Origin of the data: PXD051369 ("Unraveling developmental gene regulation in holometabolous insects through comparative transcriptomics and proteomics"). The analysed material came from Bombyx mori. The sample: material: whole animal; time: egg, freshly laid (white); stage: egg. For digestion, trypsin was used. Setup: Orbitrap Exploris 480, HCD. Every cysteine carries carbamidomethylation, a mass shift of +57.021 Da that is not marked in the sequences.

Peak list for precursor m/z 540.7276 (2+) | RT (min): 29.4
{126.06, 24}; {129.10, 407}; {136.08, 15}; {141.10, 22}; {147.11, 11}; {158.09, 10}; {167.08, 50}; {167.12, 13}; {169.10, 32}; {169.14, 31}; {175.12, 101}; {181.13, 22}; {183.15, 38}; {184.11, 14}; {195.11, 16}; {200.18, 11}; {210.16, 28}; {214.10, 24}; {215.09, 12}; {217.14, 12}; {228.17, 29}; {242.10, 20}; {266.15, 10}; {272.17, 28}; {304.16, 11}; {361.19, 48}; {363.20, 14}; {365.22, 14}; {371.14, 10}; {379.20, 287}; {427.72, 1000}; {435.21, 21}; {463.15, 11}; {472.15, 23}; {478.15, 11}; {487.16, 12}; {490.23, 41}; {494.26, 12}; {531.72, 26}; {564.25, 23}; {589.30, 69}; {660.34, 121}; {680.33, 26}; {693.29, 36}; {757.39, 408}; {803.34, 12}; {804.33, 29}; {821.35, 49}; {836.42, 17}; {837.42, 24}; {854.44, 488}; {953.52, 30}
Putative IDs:
#1 QMQEEMER, probability 90%
Modifications: none
Theoretical neutral mass: 1079.4376 Da
Intensity explained: 9%
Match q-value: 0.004
Observed mass: 1079.441 Da
Interpreted peaks:
mz,ion
175.12,y1
304.16,y2
435.21,y3
564.25,y4
693.29,y5
821.35,y6
158.09,y1-NH3
803.34,y6-H2O
804.33,y6-NH3
242.10,b2-H2O
371.14,b3-NH3
531.72,parent-H2O²⁺
Likely co-fragmented peptide: KVPPAVEGER, charge 2, m/z 541.31; its peaks: b2 228.17, y3 361.19, y4 490.23, y5 589.30, y6 660.34, y7 757.39, y8 854.44